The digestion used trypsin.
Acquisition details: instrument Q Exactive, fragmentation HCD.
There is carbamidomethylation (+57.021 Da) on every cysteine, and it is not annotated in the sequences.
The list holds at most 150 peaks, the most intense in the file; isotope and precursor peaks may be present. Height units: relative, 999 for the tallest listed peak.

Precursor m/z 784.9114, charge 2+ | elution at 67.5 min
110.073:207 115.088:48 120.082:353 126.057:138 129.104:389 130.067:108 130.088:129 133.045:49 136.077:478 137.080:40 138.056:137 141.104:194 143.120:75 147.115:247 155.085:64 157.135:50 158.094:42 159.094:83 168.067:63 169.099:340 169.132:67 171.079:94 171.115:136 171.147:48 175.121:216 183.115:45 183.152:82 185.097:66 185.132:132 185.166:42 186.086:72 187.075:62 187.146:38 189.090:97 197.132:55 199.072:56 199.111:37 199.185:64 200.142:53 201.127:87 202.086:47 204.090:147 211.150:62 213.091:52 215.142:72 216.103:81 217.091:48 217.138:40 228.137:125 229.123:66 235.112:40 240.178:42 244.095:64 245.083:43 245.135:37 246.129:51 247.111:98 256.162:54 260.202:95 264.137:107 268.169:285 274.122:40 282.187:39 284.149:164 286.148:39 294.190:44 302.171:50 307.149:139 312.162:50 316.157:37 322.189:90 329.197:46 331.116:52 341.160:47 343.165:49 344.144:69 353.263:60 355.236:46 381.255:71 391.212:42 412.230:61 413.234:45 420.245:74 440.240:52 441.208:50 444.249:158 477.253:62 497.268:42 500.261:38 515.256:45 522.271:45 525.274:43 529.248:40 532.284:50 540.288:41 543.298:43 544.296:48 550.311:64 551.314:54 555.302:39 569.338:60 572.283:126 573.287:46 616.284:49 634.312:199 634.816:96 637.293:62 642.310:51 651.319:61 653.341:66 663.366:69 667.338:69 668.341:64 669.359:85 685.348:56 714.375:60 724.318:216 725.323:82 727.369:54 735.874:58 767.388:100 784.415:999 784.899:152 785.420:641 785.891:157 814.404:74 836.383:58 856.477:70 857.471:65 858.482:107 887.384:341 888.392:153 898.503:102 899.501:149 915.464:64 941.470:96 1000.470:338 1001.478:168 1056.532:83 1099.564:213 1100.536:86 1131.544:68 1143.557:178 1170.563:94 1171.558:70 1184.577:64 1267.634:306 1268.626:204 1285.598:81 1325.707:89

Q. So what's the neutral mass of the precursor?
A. 1567.808 Da, calculated as (m/z − 1.00728) × 2.

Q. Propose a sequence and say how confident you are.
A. STLPAVLYSCGICK
Conf.: high

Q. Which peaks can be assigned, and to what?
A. Y immonium 136.077, y1-H2O 129.104, y7 887.384, y8 1000.470, y11 1267.634, internal-PAV 268.169, y1 147.115, y6 724.318, y11 2+ 634.312, y8 iso1 1001.478, y7 iso1 888.392, p 2+ 784.899, y2 307.149, y1-NH3 130.088, b2 189.090, y11 2+ iso1 634.816, y10 1170.563, b2-H2O 171.079, y6 iso1 725.323, internal-LPAV 381.255, y10 iso1 1171.558, b11-H2O 1131.544, y4 477.253, y5 637.293, b6 569.338, b3 302.171, C(cam) immonium 133.045, Y immonium iso1 137.080

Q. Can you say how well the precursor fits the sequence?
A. The deviation from the calculated m/z of 784.8942 is +21.9 ppm.

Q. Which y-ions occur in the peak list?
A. y1, y2, y4, y5, y6, y7, y8, y10 and y11.

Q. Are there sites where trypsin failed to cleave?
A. Zero missed sites.